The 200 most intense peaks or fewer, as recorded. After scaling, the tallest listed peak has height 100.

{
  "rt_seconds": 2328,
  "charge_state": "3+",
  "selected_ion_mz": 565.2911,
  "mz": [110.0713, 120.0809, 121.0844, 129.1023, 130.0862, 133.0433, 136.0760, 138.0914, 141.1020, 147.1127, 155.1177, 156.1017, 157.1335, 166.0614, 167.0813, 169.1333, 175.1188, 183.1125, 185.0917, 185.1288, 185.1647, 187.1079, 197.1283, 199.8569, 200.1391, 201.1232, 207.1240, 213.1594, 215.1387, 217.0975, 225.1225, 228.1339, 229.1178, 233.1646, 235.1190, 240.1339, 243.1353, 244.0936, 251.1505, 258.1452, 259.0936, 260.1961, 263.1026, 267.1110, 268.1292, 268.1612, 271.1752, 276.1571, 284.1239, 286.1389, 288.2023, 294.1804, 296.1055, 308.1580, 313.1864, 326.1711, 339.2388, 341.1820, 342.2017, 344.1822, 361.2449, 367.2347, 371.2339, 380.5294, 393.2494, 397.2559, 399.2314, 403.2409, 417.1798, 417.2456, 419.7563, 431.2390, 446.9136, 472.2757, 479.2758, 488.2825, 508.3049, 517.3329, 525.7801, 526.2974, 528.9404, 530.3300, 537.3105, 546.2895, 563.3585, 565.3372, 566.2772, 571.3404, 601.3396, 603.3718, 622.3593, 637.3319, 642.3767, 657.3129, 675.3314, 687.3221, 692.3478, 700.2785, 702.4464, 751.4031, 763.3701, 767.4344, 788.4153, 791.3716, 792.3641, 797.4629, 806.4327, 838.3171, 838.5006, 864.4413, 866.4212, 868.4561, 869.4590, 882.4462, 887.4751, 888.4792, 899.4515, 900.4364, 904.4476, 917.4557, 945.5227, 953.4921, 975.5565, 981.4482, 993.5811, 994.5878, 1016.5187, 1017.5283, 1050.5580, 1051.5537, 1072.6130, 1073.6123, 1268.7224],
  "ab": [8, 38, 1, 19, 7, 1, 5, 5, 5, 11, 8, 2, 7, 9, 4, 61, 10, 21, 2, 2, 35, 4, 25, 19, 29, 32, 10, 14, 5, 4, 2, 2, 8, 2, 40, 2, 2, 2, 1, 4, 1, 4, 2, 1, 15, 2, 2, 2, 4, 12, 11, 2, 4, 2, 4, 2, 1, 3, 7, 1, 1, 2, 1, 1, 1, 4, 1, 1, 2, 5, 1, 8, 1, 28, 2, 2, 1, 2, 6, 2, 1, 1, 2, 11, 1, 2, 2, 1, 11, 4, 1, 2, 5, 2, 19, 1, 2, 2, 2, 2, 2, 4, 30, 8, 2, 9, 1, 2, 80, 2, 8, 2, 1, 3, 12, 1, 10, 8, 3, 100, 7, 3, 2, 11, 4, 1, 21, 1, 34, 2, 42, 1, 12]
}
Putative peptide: NLPSTMPADLQEHIK - 90%
Modified residues: none; Error: +0.6 ppm; Intensity explained: 12%; Bonds covered: 8 of 14; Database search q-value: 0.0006; Taxon: Apis mellifera; Precursor neutral mass: 1692.851 Da
Interpreted peaks: 147.1127 is y1, 260.1961 is y2, 397.2559 is y3, 526.2974 is y4, 767.4344 is y6, 953.4921 is y8, 1050.5580 is y9, 525.7801 is y9²⁺, 228.1339 is b2, 129.1023 is y1-H2O, 130.0862 is y1-NH3, 637.3319 is y5-NH3, 308.1580 is b3-NH3, 200.1391 is a2, 110.0713 is Imm-H, 1051.5537 is y9+i
Apparently also in the isolation window: EVPVPVPHPVAVPVEK, 3+, precursor 564.99. Ions: 229.1178 is b2, 276.1571 is y2, 326.1711 is b3, 472.2757 is y4, 571.3404 is y5, 642.3767 is y6, 838.5006 is y8, 975.5565 is y9, 1072.6130 is y10

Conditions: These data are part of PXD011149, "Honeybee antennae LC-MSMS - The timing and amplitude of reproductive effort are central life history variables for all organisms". The sample derives from Apis mellifera. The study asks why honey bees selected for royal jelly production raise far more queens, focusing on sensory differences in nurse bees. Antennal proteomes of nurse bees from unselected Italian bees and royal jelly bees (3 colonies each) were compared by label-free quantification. The protease here was trypsin. MS used: Q Exactive.